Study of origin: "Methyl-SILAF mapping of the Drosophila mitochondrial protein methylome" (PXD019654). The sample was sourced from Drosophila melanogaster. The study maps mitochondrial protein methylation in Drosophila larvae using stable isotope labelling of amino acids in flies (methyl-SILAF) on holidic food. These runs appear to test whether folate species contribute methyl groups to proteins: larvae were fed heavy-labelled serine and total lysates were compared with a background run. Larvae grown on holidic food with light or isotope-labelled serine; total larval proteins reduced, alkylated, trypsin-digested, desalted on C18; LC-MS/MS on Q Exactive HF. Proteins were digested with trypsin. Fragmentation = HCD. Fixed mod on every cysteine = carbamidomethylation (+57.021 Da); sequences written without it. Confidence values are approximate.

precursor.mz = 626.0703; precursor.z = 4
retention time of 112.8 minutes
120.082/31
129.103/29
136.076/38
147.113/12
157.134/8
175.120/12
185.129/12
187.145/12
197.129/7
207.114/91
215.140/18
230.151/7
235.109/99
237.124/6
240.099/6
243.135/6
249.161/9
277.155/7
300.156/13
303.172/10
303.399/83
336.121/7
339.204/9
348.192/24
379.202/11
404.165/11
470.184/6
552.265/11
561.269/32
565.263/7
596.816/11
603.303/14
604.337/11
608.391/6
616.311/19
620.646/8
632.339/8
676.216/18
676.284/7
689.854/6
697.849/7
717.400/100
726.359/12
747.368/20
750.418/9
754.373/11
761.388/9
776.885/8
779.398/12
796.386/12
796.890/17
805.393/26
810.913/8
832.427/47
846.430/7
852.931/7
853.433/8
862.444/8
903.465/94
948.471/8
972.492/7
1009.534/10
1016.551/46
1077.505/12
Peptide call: TKDGYLTLGTGSDVQFVDLCRR [0.90]
PTMs: only the fixed ones
Chemical formula: C107H173N31O36S
Theoretical neutral mass: 2500.2380 Da
Precursor mass error: +5.6 ppm
Share of listed intensity explained: 21%
Taxon: Drosophila melanogaster
Precursor neutral mass: 2500.252 Da
Marked peaks:
120.082/31 (imm F)
129.103/29 (none)
136.076/38 (imm Y)
147.113/12 (none)
157.134/8 (none)
175.120/12 (y1)
185.129/12 (none)
187.145/12 (none)
197.129/7 (none)
207.114/91 (none)
215.140/18 (none)
230.151/7 (b2)
235.109/99 (none)
237.124/6 (none)
240.099/6 (none)
243.135/6 (none)
249.161/9 (none)
277.155/7 (none)
300.156/13 (none)
303.172/10 (none)
303.399/83 (none)
336.121/7 (int. DGY)
339.204/9 (none)
348.192/24 (none)
379.202/11 (none)
404.165/11 (none)
470.184/6 (none)
552.265/11 (none)
561.269/32 (none)
565.263/7 (b5)
596.816/11 (y9^2)
603.303/14 (none)
604.337/11 (y4)
608.391/6 (none)
616.311/19 (none)
620.646/8 (none)
632.339/8 (none)
676.216/18 (none)
676.284/7 (none)
689.854/6 (none)
697.849/7 (y11^2)
717.400/100 (none)
726.359/12 (y12^2)
747.368/20 (none)
750.418/9 (none)
754.373/11 (none)
761.388/9 (b7-H2O)
776.885/8 (y13^2)
779.398/12 (b7)
796.386/12 (y14-H2O^2)
796.890/17 (y14-H2O^2 M+1)
805.393/26 (y14^2)
810.913/8 (none)
832.427/47 (none)
846.430/7 (none)
852.931/7 (y15-H2O^2)
853.433/8 (y15-H2O^2 M+1)
862.444/8 (none)
903.465/94 (none)
948.471/8 (y7-NH3)
972.492/7 (none)
1009.534/10 (none)
1016.551/46 (none)
1077.505/12 (b20-NH3^2)
Probable co-eluting peptide: SFIADPLQTMK [z=2] - 147.113 is y1, 235.109 is b2, 348.192 is b3, 379.202 is y3, 717.400 is y6, 832.427 is y7, 903.465 is y8, 1016.551 is y9